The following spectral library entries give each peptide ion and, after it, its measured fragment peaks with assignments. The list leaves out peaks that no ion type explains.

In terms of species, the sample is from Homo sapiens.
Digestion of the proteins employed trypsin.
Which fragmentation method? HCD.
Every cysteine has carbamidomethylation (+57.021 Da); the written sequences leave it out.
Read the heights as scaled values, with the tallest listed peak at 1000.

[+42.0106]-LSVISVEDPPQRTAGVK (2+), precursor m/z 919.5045
	128.107 : 69 (a1)
	129.102 : 17 (y1-H2O)
	130.087 : 27 (y1-NH3)
	147.113 : 67 (y1)
	187.109 : 18 (internal-SV)
	201.125 : 43 (internal-IS)
	225.124 : 221 (b2-H2O)
	243.134 : 214 (b2)
	282.184 : 33 (internal-SVI-H2O)
	300.193 : 37 (internal-SVI)
	303.205 : 22 (y3)
	314.209 : 25 (a3)
	324.192 : 452 (b3-H2O)
	342.203 : 315 (b3)
	455.286 : 187 (b4)
	477.282 : 149 (y9++)
	524.307 : 137 (b5-H2O)
	542.319 : 93 (b5)
	623.378 : 88 (b6-H2O)
	631.393 : 24 (y6)
	648.850 : 18 (y12++)
	692.369 : 101 (y13++)
	748.911 : 60 (y14++)
	798.447 : 21 (y15++)
	798.956 : 34 (y15++ iso1)
	856.504 : 45 (y8)
	885.463 : 44 (b8)
	910.502 : 90 (parent-H2O++)
	911.001 : 135 (parent-NH3++)
	936.541 : 48 (y9-NH3)
	953.553 : 1000 (y9)
	1068.572 : 97 (y10)
	1197.626 : 194 (y11)
	1296.688 : 117 (y12)
	1366.723 : 24 (y13-NH3)
	1383.728 : 355 (y13)
	1496.806 : 114 (y14)
	1595.870 : 38 (y15)
	1682.925 : 31 (y16)
	1691.891 : 28 (b16)
Conf.: very strong

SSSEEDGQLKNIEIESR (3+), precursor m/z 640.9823
	147.078 : 657 (a2)
	157.062 : 176 (b2-H2O)
	175.073 : 443 (b2)
	175.120 : 65 (y1)
	186.089 : 135 (internal-GQ)
	189.089 : 184 (internal-SE-CO)
	199.073 : 143 (internal-SE-H2O)
	217.084 : 299 (internal-SE)
	228.137 : 49 (internal-NI)
	242.188 : 52 (internal-LK)
	244.094 : 162 (b3-H2O)
	262.153 : 435 (y2)
	301.115 : 55 (internal-DGQ)
	328.117 : 57 (internal-SEE-H2O)
	346.127 : 68 (internal-SEE)
	391.197 : 194 (y3)
	494.779 : 85 (y8++)
	504.282 : 499 (y4)
	633.326 : 615 (y5)
	643.859 : 448 (y11++)
	701.378 : 288 (y12++)
	701.876 : 291 (y12++ iso1)
	746.412 : 274 (y6)
	756.891 : 187 (y13-H2O++)
	757.393 : 290 (y13-NH3++)
	765.896 : 532 (y13++)
	766.399 : 582 (y13++ iso1)
	821.419 : 73 (y14-H2O++)
	821.915 : 168 (y14-NH3++)
	830.412 : 255 (y14++)
	860.455 : 643 (y7)
	865.433 : 87 (y15-NH3++)
	873.935 : 745 (y15++)
	874.437 : 1000 (y15++ iso1)
	917.454 : 55 (y16++)
	988.549 : 401 (y8)
	1101.647 : 81 (y9)
	1286.721 : 48 (y11)
Conf.: very strong

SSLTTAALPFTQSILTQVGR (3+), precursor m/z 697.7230
	147.078 : 36 (a2)
	173.093 : 88 (internal-TA)
	175.120 : 68 (y1)
	187.147 : 46 (internal-LT-CO)
	197.130 : 43 (internal-LT-H2O)
	215.140 : 76 (internal-LT)
	217.135 : 218 (internal-PF-CO)
	230.115 : 90 (internal-TQ)
	232.141 : 223 (y2)
	244.132 : 81 (internal-TAA)
	245.130 : 210 (internal-PF)
	270.146 : 162 (b3-H2O)
	288.157 : 46 (b3)
	328.167 : 199 (internal-PFT-H2O)
	331.212 : 341 (y3)
	346.178 : 252 (internal-PFT)
	371.194 : 44 (b4-H2O)
	389.203 : 52 (b4)
	459.270 : 190 (y4)
	474.237 : 80 (internal-PFTQ)
	560.320 : 839 (y5)
	614.319 : 51 (b7-H2O)
	655.395 : 56 (y6-H2O)
	673.403 : 1000 (y6)
	727.400 : 79 (b8-H2O)
	786.488 : 259 (y7)
	873.522 : 511 (y8)
	1001.582 : 86 (y9)
	1102.628 : 206 (y10)
Conf.: very strong

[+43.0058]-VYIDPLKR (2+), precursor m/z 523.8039
	84.082 : 95 (immonium K-NH3)
	86.097 : 273 (immonium L/I)
	88.040 : 12 (immonium D)
	115.087 : 455 (a1)
	136.076 : 796 (immonium Y)
	143.082 : 239 (b1)
	175.119 : 225 (y1)
	201.123 : 42 (internal-ID-CO)
	229.119 : 35 (internal-ID)
	249.160 : 101 (internal-YI-CO)
	257.179 : 84 (y4++)
	277.154 : 38 (internal-YI)
	286.188 : 25 (y2-NH3)
	303.214 : 26 (y2)
	306.145 : 132 (b2)
	314.693 : 33 (y5++)
	371.236 : 23 (y6++)
	392.182 : 48 (internal-YID)
	416.299 : 21 (y3)
	452.765 : 52 (y7++)
	496.323 : 55 (y4-NH3)
	513.351 : 1000 (y4)
	628.378 : 187 (y5)
	741.463 : 145 (y6)
	904.524 : 141 (y7)
Conf.: very strong

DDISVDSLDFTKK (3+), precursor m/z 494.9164
	120.081 : 57 (immonium F)
	129.102 : 226 (y1-H2O)
	130.086 : 68 (y1-NH3)
	147.113 : 92 (y1)
	159.113 : 1000 (internal-SV-CO)
	169.097 : 49 (internal-SV-H2O)
	173.129 : 149 (internal-IS-CO)
	183.113 : 48 (internal-IS-H2O)
	187.108 : 290 (internal-SV)
	201.124 : 223 (internal-IS)
	203.066 : 380 (a2)
	215.102 : 76 (internal-VD)
	229.119 : 26 (internal-DI)
	230.150 : 123 (internal-TK)
	231.061 : 343 (b2)
	235.107 : 29 (internal-DF-CO)
	257.197 : 29 (y2-H2O)
	263.103 : 39 (internal-DF)
	275.208 : 109 (y2)
	284.124 : 26 (internal-SVD-H2O)
	302.134 : 110 (internal-SVD)
	316.151 : 77 (a3)
	344.145 : 36 (b3)
	364.149 : 32 (internal-DFT)
	376.257 : 119 (y3)
	389.168 : 26 (internal-SVDS)
	413.166 : 61 (b4-H2O)
	419.737 : 74 (y7++)
	431.177 : 79 (b4)
	505.313 : 39 (y4-H2O)
	523.324 : 247 (y4)
	526.786 : 68 (y9++)
	570.301 : 129 (y10++)
	620.341 : 37 (y5-H2O)
	626.848 : 26 (y11++)
	638.351 : 289 (y5)
	751.435 : 123 (y6)
	838.467 : 296 (y7)
	935.487 : 88 (y8-H2O)
	953.494 : 601 (y8)
	1052.563 : 71 (y9)
	1139.599 : 63 (y10)
Conf.: very strong